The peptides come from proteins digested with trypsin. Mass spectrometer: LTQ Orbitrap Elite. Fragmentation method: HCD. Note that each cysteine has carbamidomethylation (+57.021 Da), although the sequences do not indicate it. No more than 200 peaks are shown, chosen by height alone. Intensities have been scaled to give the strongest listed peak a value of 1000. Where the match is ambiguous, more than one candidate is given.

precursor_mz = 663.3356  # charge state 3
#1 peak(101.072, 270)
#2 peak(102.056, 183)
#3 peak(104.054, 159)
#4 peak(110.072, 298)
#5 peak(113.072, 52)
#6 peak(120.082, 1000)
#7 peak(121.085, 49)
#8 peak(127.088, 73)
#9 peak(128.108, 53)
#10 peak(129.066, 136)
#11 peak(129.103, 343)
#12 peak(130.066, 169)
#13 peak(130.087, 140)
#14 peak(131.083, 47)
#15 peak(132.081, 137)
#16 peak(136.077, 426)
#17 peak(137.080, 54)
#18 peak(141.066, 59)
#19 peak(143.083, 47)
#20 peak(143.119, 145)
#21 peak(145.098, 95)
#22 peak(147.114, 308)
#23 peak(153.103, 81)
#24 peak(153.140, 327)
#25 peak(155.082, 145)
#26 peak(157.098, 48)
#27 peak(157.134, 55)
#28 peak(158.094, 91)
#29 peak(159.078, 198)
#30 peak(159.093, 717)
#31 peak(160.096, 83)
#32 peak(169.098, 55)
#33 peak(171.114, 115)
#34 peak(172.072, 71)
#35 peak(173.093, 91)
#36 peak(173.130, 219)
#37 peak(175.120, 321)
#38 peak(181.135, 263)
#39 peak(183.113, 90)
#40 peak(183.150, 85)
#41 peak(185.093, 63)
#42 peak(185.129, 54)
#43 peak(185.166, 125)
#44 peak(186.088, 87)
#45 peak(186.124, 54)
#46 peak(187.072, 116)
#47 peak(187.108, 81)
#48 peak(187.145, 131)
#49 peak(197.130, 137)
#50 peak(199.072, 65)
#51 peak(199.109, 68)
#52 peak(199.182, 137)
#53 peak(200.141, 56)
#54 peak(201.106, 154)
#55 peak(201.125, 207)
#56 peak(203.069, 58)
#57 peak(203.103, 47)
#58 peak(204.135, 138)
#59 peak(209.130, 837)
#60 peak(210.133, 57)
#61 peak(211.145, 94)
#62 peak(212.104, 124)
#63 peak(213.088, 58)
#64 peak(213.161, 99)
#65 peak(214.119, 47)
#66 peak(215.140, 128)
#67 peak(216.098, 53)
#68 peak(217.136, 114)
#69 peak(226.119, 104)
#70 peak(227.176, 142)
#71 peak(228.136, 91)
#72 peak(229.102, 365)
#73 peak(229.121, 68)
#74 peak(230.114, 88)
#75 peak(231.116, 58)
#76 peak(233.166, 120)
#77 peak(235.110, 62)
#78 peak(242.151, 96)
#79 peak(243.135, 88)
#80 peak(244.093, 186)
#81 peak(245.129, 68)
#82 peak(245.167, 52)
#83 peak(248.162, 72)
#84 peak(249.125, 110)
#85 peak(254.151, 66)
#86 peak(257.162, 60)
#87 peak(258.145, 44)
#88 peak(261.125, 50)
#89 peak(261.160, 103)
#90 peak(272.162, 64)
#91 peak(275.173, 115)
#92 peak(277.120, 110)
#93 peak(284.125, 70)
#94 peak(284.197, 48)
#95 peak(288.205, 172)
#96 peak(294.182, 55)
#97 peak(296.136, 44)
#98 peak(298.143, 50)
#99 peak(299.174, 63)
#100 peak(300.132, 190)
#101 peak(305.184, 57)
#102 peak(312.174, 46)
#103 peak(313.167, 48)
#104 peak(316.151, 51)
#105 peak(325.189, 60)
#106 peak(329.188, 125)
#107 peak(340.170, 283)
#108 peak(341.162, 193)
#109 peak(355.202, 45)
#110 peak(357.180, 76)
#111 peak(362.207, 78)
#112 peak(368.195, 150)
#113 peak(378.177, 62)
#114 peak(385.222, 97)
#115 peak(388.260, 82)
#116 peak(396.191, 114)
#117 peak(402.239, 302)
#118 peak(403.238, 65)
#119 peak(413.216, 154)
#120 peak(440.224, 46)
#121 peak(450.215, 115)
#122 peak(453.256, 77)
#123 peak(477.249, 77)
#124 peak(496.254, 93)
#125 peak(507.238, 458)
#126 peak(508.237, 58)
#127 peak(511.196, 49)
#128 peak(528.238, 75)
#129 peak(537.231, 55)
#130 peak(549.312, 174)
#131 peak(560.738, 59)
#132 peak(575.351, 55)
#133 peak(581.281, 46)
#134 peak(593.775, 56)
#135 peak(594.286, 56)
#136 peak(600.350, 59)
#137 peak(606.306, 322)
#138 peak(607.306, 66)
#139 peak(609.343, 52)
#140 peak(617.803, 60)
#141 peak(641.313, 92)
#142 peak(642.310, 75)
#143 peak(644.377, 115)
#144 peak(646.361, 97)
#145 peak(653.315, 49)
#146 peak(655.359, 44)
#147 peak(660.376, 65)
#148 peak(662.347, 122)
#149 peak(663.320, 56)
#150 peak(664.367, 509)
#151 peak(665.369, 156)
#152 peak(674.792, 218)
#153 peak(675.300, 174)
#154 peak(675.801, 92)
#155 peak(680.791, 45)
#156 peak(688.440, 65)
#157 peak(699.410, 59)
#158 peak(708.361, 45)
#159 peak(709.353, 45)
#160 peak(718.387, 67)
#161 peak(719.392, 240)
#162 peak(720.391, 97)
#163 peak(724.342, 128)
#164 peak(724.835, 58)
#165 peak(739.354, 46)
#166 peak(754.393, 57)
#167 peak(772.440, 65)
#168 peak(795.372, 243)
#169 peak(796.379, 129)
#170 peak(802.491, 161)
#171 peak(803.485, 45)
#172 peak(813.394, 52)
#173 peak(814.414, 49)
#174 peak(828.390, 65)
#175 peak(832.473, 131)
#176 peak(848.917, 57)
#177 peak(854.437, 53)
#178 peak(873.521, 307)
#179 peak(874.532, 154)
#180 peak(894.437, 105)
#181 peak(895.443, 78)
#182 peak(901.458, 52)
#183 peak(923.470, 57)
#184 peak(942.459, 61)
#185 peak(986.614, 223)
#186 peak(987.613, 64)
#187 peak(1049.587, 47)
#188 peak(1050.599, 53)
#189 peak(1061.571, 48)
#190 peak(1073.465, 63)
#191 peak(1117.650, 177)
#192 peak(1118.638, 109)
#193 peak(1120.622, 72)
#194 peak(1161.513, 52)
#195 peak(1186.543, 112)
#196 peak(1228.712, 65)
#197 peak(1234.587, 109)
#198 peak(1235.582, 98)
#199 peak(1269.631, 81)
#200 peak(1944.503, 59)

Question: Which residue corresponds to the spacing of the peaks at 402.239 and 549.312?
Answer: It works out to 147.073, which fits phenylalanine (F) (residue mass 147.068).

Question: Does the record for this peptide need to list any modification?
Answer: No, nothing to report.

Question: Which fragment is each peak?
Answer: 147.114: y1, 204.135: y2, 305.184: y3, 402.239: y4, 549.312: y5, 795.372: y7, 894.437: y8, 1234.587: y11, 617.803: y11++, 129.066: b2, 186.088: b3, 300.132: b4, 413.216: b5, 641.313: b7, 754.393: b8, 129.103: y1-H2O, 130.087: y1-NH3, 186.124: y2-H2O, 187.108: y2-NH3, 396.191: b5-NH3, 101.072: a2, 158.094: a3, 385.222: a5, 325.189: internal NIP, 341.162: internal PGW, 104.054: imm M, 120.082: imm F, 159.093: imm W, 121.085: imm F M+1, 160.096: imm W M+1, 642.310: b7 M+1, 796.379: y7 M+1, 895.443: y8 M+1, 1235.582: y11 M+1

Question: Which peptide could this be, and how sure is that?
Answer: AGGNIPMIPGWVMDFPTGK (99%)

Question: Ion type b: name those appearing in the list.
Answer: b2, b3, b4, b5, b7 and b8.

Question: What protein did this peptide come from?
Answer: Hexokinase-2 (HXK2, P83776), residues 59 to 77.

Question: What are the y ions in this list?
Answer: y1, y2, y3, y4, y5, y7, y8 and y11.

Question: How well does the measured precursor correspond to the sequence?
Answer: Using the theoretical m/z of 663.3305, one obtains an error of +7.7 ppm.